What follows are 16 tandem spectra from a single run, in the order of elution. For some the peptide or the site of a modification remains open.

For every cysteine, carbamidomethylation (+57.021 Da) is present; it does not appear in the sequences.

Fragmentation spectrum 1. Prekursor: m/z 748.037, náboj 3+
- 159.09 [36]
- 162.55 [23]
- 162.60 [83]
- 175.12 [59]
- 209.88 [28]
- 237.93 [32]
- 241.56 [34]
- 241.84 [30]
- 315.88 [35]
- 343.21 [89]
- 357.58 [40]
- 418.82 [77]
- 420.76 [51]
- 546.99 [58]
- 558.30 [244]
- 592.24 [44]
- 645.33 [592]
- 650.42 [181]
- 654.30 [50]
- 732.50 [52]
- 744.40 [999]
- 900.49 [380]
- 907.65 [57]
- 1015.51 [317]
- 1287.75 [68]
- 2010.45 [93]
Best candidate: LKGGGQSWGNNQDGVVSSQPAR (90%)
Mods: none
Monoisotopic mass: 2241.0887 Da
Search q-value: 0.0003
Fragment annotation: {"y1": 175.12, "y3": 343.21, "y5": 558.30, "y6": 645.33, "y7": 744.40, "y9": 900.49, "y10": 1015.51, "immonium W": 159.09}

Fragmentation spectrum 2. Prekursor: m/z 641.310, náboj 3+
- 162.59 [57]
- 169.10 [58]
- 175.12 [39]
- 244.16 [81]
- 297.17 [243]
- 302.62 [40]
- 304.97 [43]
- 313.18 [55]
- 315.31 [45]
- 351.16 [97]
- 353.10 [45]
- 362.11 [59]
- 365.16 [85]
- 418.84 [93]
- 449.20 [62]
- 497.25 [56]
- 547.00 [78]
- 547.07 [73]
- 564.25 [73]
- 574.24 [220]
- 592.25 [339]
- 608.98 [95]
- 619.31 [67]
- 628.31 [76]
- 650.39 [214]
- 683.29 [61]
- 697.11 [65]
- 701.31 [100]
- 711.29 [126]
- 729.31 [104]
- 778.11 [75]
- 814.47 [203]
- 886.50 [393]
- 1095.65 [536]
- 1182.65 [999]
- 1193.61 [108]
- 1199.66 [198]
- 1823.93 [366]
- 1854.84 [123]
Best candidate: HSETHHPALTLSSLS[+79.9663]PK (55%); alternatively HSETHHPALTLS[+79.9663]SLSPK (15%); alternatively HSETHHPALTLSS[+79.9663]LSPK (10%); alternatively HSETHHPALT[+79.9663]LSSLSPK (10%)
Localization is not certain.
Protein match: Ephrin-B3 (LOC113093090, A0A6P6P0W8)
Position in protein: 259-275
Fragment annotation, assuming the first: {"y2": 244.16, "y11": 1193.61, "b5": 592.25, "b6": 729.31, "b6 2+": 365.16, "b8 2+": 449.20, "y3-H3PO4": 313.18, "y8-H3PO4": 814.47, "y11-H3PO4": 1095.65, "b5-H2O": 574.24, "b6-H2O": 711.29, "a5": 564.25, "a6": 701.31}

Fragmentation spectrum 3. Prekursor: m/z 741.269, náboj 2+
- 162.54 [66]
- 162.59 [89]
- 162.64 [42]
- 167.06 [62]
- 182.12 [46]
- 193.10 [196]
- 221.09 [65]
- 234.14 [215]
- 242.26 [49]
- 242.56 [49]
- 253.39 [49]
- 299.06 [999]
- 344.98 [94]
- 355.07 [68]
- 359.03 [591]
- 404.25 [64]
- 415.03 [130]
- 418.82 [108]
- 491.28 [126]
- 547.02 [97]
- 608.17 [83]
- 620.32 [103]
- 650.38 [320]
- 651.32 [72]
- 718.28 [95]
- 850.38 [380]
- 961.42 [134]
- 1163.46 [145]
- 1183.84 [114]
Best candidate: GYS[+79.9663]DEDDESGLSK (99%)
Mods: phosphorylation on S3
Monoisotopic mass: 1480.5243 Da
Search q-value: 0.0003
Fragment annotation: {"y2": 234.14, "y4": 404.25, "y5": 491.28, "y6": 620.32, "y8": 850.38, "b2": 221.09, "y9-H2O": 961.42, "y11-H3PO4": 1163.46, "a2": 193.10}

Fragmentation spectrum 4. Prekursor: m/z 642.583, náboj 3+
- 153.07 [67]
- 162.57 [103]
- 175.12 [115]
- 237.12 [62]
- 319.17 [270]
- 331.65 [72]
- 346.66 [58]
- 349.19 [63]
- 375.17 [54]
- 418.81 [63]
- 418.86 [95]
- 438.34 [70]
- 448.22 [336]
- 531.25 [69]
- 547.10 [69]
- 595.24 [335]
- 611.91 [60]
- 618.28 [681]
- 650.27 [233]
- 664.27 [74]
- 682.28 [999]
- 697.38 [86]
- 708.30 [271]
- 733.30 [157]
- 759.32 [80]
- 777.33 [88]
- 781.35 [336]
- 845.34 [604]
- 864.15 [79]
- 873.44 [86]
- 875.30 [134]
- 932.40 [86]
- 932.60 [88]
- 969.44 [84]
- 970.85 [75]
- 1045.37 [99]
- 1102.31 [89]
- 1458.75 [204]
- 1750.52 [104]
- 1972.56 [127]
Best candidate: S[+79.9663]RTTS[+79.9663]LSSTYSM[+15.9949]EGSR (25%); alternatively SRTT[+79.9663]S[+79.9663]LSSTYSM[+15.9949]EGSR (15%); alternatively S[+79.9663]RTT[+79.9663]SLSSTYSM[+15.9949]EGSR (15%); alternatively S[+79.9663]RT[+79.9663]TSLSSTYSM[+15.9949]EGSR (10%); alternatively something unlisted (35%)
Localization is not certain.
Fragment annotation, assuming the first: {"y1": 175.12, "y3": 319.17, "y4": 448.22, "y6": 682.28, "y7": 845.34, "y5-CH4SO": 531.25, "y6-CH4SO": 618.28, "y6-H2O": 664.27, "y7-CH4SO": 781.35, "b6-H3PO4": 708.30, "b7-H2O": 875.30}

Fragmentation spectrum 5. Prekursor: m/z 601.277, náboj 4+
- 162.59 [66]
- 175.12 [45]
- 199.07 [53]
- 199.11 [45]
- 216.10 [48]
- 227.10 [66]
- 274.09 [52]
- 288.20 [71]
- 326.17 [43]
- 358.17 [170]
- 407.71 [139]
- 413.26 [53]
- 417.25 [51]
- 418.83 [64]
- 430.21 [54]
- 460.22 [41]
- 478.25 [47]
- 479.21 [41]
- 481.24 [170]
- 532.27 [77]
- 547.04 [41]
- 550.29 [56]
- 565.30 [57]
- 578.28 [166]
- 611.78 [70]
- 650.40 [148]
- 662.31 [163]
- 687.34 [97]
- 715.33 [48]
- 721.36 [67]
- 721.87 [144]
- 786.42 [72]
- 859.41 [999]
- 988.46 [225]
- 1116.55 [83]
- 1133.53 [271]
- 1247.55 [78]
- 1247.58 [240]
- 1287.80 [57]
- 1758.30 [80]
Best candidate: SQS[+79.9663]PTHTAAPEVKEPTEDELR (60%); alternatively SQSPTHT[+79.9663]AAPEVKEPTEDELR (15%); alternatively SQSPT[+79.9663]HTAAPEVKEPTEDELR (15%)
Localization is not certain.
Fragment annotation, assuming the first: {"y1": 175.12, "y2": 288.20, "y3": 417.25, "y4": 532.27, "y7": 859.41, "y7 2+": 430.21, "y8": 988.46, "y9": 1116.55, "y12 2+": 721.36, "y12 3+": 481.24, "b2": 216.10, "b2-NH3": 199.07, "int. PT": 199.11, "int. PE": 227.10, "int. PEV": 326.17}

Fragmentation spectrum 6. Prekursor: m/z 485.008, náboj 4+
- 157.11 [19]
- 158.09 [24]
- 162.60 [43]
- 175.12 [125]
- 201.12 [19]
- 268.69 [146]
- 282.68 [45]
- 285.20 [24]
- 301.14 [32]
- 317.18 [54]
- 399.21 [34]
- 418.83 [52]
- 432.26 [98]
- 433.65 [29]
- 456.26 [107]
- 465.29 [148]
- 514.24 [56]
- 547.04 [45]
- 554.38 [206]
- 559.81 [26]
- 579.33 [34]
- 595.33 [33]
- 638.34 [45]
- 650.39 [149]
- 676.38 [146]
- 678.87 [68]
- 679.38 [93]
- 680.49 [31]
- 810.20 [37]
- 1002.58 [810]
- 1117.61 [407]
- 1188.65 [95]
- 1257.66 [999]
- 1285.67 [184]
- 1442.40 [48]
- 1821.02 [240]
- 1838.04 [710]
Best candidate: RKPT[+79.9663]VSADGRLPFSVAR (90%); alternatively RKPTVS[+79.9663]ADGRLPFSVAR (5%)
Localization is not certain.
Mods: phosphorylation on T4
Monoisotopic mass: 1936.0044 Da
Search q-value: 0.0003
Fragment annotation, assuming the first: {"y1": 175.12, "y4": 432.26, "y5": 579.33, "y6": 676.38, "y9": 1002.58, "y10": 1117.61, "y11": 1188.65, "y12 2+": 638.34, "b2": 285.20, "y1-H2O": 157.11, "y1-NH3": 158.09, "y12-H2O": 1257.66, "y13-H2O 2+": 678.87, "b4-H3PO4": 465.29, "b5-H3PO4 2+": 282.68}

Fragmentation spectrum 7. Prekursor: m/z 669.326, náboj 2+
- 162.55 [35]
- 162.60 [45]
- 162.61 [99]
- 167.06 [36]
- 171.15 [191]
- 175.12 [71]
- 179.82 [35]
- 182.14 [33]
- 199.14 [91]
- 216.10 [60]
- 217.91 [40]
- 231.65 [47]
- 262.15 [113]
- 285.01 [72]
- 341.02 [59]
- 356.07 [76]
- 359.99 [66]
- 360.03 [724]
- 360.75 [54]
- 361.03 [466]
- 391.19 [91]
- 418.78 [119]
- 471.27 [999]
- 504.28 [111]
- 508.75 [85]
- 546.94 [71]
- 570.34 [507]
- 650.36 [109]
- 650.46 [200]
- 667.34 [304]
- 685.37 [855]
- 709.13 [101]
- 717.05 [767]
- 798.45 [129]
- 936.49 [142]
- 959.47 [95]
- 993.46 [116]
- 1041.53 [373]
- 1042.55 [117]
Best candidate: VVSS[+79.9663]SIDVPQAR (45%); alternatively VVS[+79.9663]SSIDVPQAR (40%); alternatively VVSSS[+79.9663]IDVPQAR (10%)
Localization is not certain.
Fragment annotation, assuming the first: {"y1": 175.12, "y4": 471.27, "y5": 570.34, "y6": 685.37, "y7": 798.45, "b2": 199.14, "y10-H3PO4": 1041.53, "a2": 171.15}

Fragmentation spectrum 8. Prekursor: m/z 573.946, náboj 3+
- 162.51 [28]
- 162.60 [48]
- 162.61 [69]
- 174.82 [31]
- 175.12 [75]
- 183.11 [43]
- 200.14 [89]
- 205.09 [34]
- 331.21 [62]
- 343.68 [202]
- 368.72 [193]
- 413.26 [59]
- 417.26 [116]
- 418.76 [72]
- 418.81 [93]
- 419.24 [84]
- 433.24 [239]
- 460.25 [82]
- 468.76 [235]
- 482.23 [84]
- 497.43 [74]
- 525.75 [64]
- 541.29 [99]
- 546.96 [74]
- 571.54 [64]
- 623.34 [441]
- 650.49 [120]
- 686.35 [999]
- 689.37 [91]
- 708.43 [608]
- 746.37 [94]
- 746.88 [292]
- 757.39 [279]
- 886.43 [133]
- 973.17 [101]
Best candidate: RLFHS[+79.9663]LEAPEEGVR (99%)
Mods: phosphorylation on S5
Monoisotopic mass: 1718.8141 Da
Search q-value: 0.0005
Fragment annotation: {"y1": 175.12, "y3": 331.21, "y4": 460.25, "y6": 686.35, "y6 2+": 343.68, "y7": 757.39, "y8": 886.43, "b3": 417.26, "b7 2+": 482.23, "b5-H3PO4": 623.34, "b6-H3PO4 2+": 368.72, "b7-H3PO4 2+": 433.24, "b8-H3PO4 2+": 468.76, "p-H3PO4 3+": 541.29}

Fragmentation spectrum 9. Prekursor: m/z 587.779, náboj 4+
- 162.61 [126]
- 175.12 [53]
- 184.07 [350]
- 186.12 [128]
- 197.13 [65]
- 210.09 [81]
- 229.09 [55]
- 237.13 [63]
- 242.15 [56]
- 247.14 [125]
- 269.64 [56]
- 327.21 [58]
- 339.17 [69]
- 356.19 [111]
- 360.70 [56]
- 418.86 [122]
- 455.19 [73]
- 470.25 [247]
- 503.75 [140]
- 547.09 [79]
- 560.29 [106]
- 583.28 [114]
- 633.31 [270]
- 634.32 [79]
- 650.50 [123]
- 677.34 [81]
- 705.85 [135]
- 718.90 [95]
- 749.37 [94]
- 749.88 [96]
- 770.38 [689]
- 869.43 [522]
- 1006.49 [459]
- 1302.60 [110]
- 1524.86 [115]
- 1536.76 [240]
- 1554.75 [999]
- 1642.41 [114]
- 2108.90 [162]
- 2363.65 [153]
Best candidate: S[+79.9663]TGQLNLGSGSFLHVHYSHAR (60%); alternatively ST[+79.9663]GQLNLGSGSFLHVHYSHAR (40%)
Localization is not certain.
Fragment annotation, assuming the first: {"y1": 175.12, "y4": 470.25, "y5": 633.31, "y6": 770.38, "y7": 869.43, "y8": 1006.49, "y8 2+": 503.75, "y9 2+": 560.29, "y11 2+": 677.34, "y12 2+": 705.85, "y13 2+": 749.37, "y14": 1554.75, "y14-H2O": 1536.76, "p-H2O 4+": 583.28, "int. HV": 237.13, "int. QL": 242.15, "int. QLN": 356.19}

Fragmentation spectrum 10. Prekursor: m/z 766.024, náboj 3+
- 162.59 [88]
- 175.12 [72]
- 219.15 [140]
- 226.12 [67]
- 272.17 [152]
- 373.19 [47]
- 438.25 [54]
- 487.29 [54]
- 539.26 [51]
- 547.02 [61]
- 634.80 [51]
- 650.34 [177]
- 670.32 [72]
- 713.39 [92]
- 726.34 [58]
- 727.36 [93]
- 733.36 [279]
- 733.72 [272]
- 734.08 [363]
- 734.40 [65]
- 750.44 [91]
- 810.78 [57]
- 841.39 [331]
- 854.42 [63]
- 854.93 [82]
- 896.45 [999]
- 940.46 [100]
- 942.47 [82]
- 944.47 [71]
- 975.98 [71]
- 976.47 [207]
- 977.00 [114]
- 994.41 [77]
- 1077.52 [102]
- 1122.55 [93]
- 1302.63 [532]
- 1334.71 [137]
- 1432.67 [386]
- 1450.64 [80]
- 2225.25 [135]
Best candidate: S[+79.9663]LEELRADPQHVNFNYQR (90%)
Mods: phosphorylation on S1
Monoisotopic mass: 2295.0434 Da
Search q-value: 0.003
Protein match: DENN domain-containing protein 1A-like isoform X1 (LOC113038902, A0A6P6J1Q0)
Position in protein: 661-678
Fragment annotation: {"y1": 175.12, "y5": 727.36, "y6": 841.39, "y7": 940.46, "y8": 1077.52, "y8 2+": 539.26, "y10": 1302.63, "b8": 994.41, "b8-H3PO4": 896.45, "p-H3PO4 3+": 733.36, "int. PQ": 226.12}

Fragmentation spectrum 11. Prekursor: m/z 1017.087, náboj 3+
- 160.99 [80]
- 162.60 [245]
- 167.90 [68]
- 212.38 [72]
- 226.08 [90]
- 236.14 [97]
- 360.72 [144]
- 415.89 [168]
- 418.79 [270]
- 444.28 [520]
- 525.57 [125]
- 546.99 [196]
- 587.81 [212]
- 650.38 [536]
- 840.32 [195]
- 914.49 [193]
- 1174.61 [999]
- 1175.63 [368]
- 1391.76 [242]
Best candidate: KKQGSIDS[+79.9663]DM[+15.9949]EDS[+79.9663]DYPYNENIPSIK (15%); alternatively KKQGS[+79.9663]IDSDM[+15.9949]EDS[+79.9663]DYPYNENIPSIK (15%); alternatively KKQGS[+79.9663]IDS[+79.9663]DM[+15.9949]EDSDYPYNENIPSIK (10%); alternatively KKQGSIDSDM[+15.9949]EDS[+79.9663]DY[+79.9663]PYNENIPSIK (5%); alternatively something unlisted (55%)
Localization is not certain.
Fragment annotation, assuming the first: {"y4": 444.28, "y8": 914.49, "y10": 1174.61, "y10 2+": 587.81}

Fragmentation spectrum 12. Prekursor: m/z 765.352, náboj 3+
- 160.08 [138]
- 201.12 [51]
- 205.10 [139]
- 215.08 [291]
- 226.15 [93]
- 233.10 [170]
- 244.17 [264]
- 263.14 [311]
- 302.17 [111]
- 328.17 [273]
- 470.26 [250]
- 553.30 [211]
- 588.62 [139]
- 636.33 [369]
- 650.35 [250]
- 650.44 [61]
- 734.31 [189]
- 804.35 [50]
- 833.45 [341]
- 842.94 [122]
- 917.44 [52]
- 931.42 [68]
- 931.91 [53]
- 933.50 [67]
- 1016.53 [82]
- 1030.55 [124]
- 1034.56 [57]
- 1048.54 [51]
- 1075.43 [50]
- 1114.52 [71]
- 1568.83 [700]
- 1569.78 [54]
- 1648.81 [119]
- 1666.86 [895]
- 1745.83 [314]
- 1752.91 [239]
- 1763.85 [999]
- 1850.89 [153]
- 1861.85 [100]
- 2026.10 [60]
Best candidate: MTISPPPETKPTLS[+79.9663]PS[+79.9663]PEPK (45%); alternatively MTISPPPET[+79.9663]KPTLSPS[+79.9663]PEPK (25%); alternatively MTISPPPETKPT[+79.9663]LSPS[+79.9663]PEPK (15%)
Localization is not certain.
Protein match: Uncharacterized protein LOC113116427 (LOC113116427, A0A6P6R3P4)
Position in protein: 532-551
Fragment annotation, assuming the first: {"y2": 244.17, "y4": 470.26, "y6": 734.31, "y16": 1861.85, "y16 2+": 931.42, "b2": 233.10, "y2-H2O": 226.15, "y6-H3PO4": 636.33, "y10-H3PO4": 1114.52, "y16-H3PO4": 1763.85, "y17-H3PO4": 1850.89, "b2-H2O": 215.08, "b3-H2O": 328.17, "a2": 205.10, "int. IS": 201.12, "int. TIS": 302.17, "int. PPETK": 553.30, "int. PPPETK": 650.35}

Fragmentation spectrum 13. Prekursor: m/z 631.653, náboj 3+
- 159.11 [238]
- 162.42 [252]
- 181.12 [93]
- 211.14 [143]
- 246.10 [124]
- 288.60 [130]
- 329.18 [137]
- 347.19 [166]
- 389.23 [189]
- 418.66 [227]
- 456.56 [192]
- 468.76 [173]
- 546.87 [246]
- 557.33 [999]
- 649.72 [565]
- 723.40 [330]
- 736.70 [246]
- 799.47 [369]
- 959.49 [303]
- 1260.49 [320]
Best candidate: VKSES[+79.9663]PIICLEPLEAK (75%); alternatively VKS[+79.9663]ESPIICLEPLEAK (15%)
Localization is not certain.
Protein match: MAP7 domain-containing protein 2 isoform X1 (map7d2b, A0A6P6J9S9)
Position in protein: 534-549
Fragment annotation, assuming the first: {"y3": 347.19, "y5": 557.33, "y7": 799.47, "y8": 959.49, "y3-H2O": 329.18, "b2-NH3": 211.14, "b7-H3PO4": 723.40}

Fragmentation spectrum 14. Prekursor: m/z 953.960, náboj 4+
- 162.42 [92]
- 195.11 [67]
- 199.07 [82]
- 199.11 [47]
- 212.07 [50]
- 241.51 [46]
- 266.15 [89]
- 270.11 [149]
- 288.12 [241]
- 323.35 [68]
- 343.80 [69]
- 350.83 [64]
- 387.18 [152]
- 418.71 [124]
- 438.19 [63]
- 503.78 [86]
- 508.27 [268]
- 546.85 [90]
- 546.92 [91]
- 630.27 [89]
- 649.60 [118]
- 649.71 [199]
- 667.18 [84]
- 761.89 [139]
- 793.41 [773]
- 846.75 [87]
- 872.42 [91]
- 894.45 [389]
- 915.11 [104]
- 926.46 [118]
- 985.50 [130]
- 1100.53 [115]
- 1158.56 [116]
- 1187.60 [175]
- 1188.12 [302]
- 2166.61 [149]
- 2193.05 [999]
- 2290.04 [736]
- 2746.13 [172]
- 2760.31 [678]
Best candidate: STTGIQFHLPSSGSVDRPS[+79.9663]QQPPAVTYTPSTPTYK (15%); alternatively STTGIQFHLPSSGS[+79.9663]VDRPSQQPPAVTYTPSTPTYK (15%); alternatively STTGIQFHLPSS[+79.9663]GSVDRPSQQPPAVTYTPSTPTYK (15%); alternatively STTGIQFHLPS[+79.9663]SGSVDRPSQQPPAVTYTPSTPTYK (15%); alternatively something unlisted (40%)
Localization is not certain.
Fragment annotation, assuming the first: {"y4": 508.27, "y7": 793.41, "y8": 894.45, "y10": 1158.56, "y14 2+": 761.89, "b8": 872.42, "b9": 985.50, "b21-H3PO4": 2193.05, "int. PPA": 266.15, "int. TPST": 387.18}

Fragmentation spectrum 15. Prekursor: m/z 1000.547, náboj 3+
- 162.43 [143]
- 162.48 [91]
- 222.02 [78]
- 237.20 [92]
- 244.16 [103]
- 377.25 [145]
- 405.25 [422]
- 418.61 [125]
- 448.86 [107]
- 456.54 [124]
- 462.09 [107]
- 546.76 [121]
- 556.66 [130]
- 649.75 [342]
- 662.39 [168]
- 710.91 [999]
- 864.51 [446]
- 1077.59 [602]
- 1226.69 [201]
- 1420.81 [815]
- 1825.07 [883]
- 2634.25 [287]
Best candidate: AAS[+79.9663]LEKADIPVPPPLPPPTLPKPSVYPK (60%); alternatively something unlisted (40%)
Fragment annotation: {"y2": 244.16, "y12 2+": 662.39, "y13": 1420.81, "y13 2+": 710.91, "y16 2+": 864.51, "y17": 1825.07, "b11-H3PO4": 1077.59, "int. PPPL": 405.25}

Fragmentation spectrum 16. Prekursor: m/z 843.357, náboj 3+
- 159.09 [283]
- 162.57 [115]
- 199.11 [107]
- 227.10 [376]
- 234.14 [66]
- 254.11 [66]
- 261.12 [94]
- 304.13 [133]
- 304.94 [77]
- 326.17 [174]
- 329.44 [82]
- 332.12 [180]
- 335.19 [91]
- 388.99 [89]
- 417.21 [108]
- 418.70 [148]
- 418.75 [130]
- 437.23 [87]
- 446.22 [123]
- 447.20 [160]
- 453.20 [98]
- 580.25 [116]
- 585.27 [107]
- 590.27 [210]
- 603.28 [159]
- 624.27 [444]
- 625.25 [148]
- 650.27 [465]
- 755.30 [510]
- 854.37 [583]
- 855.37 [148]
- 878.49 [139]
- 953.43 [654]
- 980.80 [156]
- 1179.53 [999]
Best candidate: DSFIGT[+79.9663]PYWMAPEVVMCETSK (55%); alternatively DS[+79.9663]FIGTPYWMAPEVVMCETSK (25%); alternatively DSFIGTPY[+79.9663]WMAPEVVMCETSK (10%)
Localization is not certain.
Fragment annotation, assuming the first: {"y2": 234.14, "y3": 335.19, "y5": 624.27, "y6": 755.30, "y7": 854.37, "y8": 953.43, "y10": 1179.53, "y10 2+": 590.27, "y3-H2O 2+": 159.09, "y4-H2O": 446.22, "b3-H2O": 332.12, "b6-H3PO4": 603.28, "int. PE-CO": 199.11, "int. PE": 227.10, "int. PY": 261.12, "int. PEV": 326.17, "int. PYW": 447.20}

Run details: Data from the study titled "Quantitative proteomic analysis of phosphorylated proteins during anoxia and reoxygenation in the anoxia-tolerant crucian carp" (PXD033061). The sample was taken from Carassius carassius. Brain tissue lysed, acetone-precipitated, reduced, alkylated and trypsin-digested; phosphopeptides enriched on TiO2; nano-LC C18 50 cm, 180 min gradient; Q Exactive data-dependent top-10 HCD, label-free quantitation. Protease used: trypsin. Spectra from Q Exactive.